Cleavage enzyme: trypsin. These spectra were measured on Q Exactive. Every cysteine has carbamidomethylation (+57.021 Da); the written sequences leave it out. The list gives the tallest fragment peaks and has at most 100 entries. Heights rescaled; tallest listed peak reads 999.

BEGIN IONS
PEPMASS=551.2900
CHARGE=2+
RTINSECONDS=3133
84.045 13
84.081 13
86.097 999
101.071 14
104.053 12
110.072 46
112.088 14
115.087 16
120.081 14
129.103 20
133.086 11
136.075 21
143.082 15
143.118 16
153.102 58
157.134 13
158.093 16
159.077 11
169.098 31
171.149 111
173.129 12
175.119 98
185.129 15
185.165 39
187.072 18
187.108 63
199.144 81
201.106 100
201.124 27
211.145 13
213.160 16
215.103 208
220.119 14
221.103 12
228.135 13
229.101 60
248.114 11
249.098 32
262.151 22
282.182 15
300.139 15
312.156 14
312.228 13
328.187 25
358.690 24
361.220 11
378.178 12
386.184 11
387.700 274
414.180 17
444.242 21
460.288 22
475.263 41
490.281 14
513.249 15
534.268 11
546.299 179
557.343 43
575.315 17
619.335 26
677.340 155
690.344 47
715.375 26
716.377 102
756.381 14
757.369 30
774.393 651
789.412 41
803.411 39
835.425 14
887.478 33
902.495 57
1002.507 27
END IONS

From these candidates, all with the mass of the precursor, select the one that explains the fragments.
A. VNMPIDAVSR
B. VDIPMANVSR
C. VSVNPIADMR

It is B, VDIPMANVSR.

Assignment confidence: confident, 99%
Ions assigned: y(1) 175.119; y(2) 262.151; y(3) 361.220; y(4) 475.263; y(5) 546.299; y(6) 677.340; y(7) 774.393; y(7)^2+ 387.700; y(8) 887.478; y(8)^2+ 444.242; y(9) 1002.507; b(2) 215.103; b(3) 328.187; y(1)-NH3 158.093; y(7)-H2O 756.381; y(7)-NH3 757.369; a(2) 187.108; int. PM-CO 201.106; int. IP 211.145; int. PM 229.101; int. PMA 300.139; int. PMAN 414.180; int. PMANV 513.249; Imm-L/I 86.097; Imm-M 104.053; Imm-R-NH3 112.088
Probable second peptide in the scan: VVLVDDSVVR, 2+, precursor 550.82. Ions: b(2) 199.144; b(3) 312.228; y(4) 460.288; y(5) 575.315; y(6) 690.344; y(7) 789.412; y(8) 902.495